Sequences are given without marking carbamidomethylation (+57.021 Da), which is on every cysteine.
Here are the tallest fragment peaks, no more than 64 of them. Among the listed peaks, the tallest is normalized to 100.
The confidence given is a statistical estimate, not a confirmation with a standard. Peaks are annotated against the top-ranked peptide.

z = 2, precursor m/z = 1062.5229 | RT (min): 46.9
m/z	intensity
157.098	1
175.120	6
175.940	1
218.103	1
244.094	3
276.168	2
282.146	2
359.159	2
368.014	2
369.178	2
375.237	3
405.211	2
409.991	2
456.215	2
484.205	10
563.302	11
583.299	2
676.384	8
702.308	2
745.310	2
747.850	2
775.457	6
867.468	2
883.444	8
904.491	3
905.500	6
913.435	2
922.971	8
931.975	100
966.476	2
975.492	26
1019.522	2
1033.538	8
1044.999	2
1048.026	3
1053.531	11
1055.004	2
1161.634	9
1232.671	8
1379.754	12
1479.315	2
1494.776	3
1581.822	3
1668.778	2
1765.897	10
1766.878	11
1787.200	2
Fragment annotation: 175.120 y1 +R, 276.168 y2 +T, 375.237 y3 +V, 563.302 y5 +GM, 676.384 y6 +I, 775.457 y7 +V, 904.491 y8 +E, 1033.538 y9 +E, 1161.634 y10 +K, 1232.671 y11 +A, 1379.754 y12 +F, 1494.776 y13 +D, 1581.822 y14 +S, 1765.897 y16 +PS, 883.444 y16 2+, 931.975 y17 2+ +P, 975.492 y18 2+ +S, 359.159 b4, 456.215 b5 +P, 745.310 b8 +SSD, 922.971 y17-H2O 2+, 966.476 y18-H2O 2+, 244.094 b3-H2O, 1053.531 parent-H2O 2+, 282.146 internal-SPP, 369.178 internal-SSPP, 484.205 internal-PPSSD
Candidates:
* SSSPPSSDFAKEEVIGMVTR 99%
PTMs: none; Formula: C90H146N24O33S; Theoretical neutral mass: 2123.0205 Da; Precursor error: +5.1 ppm; Share of listed intensity explained: 84%; Bond coverage: 17 of 19; Species: Homo sapiens

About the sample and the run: Derived from Homo sapiens. Proteins were digested with trypsin. MS/MS fragmentation: HCD.